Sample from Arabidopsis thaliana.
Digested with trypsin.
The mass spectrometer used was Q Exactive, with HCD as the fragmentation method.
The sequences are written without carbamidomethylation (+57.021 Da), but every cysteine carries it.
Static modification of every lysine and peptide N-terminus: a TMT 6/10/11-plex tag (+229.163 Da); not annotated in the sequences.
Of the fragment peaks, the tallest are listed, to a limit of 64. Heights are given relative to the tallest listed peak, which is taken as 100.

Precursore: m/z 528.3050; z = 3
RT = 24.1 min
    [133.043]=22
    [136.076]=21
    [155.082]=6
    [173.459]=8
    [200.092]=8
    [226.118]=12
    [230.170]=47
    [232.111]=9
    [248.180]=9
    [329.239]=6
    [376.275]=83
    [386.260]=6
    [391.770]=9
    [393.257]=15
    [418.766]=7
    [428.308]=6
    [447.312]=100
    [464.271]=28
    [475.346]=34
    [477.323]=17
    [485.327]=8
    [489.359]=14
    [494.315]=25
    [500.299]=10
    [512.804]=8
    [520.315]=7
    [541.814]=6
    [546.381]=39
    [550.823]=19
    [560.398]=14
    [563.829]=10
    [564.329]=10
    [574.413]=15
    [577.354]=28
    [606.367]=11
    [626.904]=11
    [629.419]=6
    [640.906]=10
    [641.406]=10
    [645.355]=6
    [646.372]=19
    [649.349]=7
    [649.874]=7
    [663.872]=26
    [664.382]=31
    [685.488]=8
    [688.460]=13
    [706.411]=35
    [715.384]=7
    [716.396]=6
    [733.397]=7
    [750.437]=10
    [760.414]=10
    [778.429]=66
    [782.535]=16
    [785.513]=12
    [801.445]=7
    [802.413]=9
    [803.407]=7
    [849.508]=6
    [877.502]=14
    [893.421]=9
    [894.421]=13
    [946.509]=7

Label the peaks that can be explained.
376.275 -> y1 | 447.312 -> y2 | 546.381 -> y3 | 706.411 -> y4 | 464.271 -> b2 | 577.354 -> b3 | 664.382 -> b4 | 778.429 -> b5 | 877.502 -> b6 | 646.372 -> b4-H2O | 760.414 -> b5-H2O | 750.437 -> a5 | 849.508 -> a6 | 133.043 -> imm C(cam) | 136.076 -> imm Y | 230.170 -> intact tag

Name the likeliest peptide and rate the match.
AYLSNVCVAK
Confidence: 0.99
Alternative assignments: nothing close

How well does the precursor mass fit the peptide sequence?
The expected m/z is 528.3058, making the error -1.4 ppm.

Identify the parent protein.
GCN5-related N-acetyltransferase 7, chloroplastic (GNAT7, Q94AC8), residues 184 to 193; number of other genes with the same peptide: 2.

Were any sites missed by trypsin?
The peptide contains none.